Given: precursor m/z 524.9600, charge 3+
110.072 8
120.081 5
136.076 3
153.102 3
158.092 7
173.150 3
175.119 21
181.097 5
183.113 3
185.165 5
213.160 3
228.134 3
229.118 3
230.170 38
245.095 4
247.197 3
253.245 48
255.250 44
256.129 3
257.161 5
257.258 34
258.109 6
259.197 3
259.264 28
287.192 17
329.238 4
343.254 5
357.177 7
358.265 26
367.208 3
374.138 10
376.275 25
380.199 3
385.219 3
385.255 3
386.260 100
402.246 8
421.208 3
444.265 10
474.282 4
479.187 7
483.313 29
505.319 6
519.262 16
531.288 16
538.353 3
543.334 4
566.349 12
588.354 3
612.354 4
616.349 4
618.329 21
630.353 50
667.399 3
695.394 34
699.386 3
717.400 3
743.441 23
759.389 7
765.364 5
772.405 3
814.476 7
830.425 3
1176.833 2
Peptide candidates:
  (+229.16)-GVPM(+15.99)EALVEQVR	confident, 99%
PTMs: a TMT 6/10/11-plex tag on the N-terminus and oxidation on M4
Monoisotopic mass: 1571.8544 Da
Error: +2.4 ppm
Bond coverage: 9 of 11
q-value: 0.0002
Measured neutral mass: 1571.858 Da
Order taken from the database: L7-V8, Q10-V11
Matched peaks: 175.119 [y1+]; 402.246 [y3+]; 531.288 [y4+]; 743.441 [y6+]; 814.476 [y7+]; 287.192 [b1+]; 386.260 [b2+]; 483.313 [b3+]; 630.353 [b4+]; 759.389 [b5+]; 830.425 [b6+]; 158.092 [y1-NH3+]; 257.161 [y2-NH3+]; 385.219 [y3-NH3+]; 566.349 [b4-CH4SO+]; 695.394 [b5-CH4SO+]; 259.197 [a1+]; 358.265 [a2+]; 185.165 [int. LV-CO]; 213.160 [int. LV]; 228.134 [int. QV]; 229.118 [int. VE]; 245.095 [int. PM(+15.99)]; 258.109 [int. EQ]; 357.177 [int. VEQ]; 374.138 [int. PM(+15.99)E]; 230.170 [cleaved tag]

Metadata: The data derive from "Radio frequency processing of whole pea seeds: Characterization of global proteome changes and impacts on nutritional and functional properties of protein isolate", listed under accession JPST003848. The sample under study is from Lathyrus oleraceus subsp. oleraceus. Sample conditions: material: seed protein isolate. The proteins were cleaved with trypsin. Acquired on Q Exactive.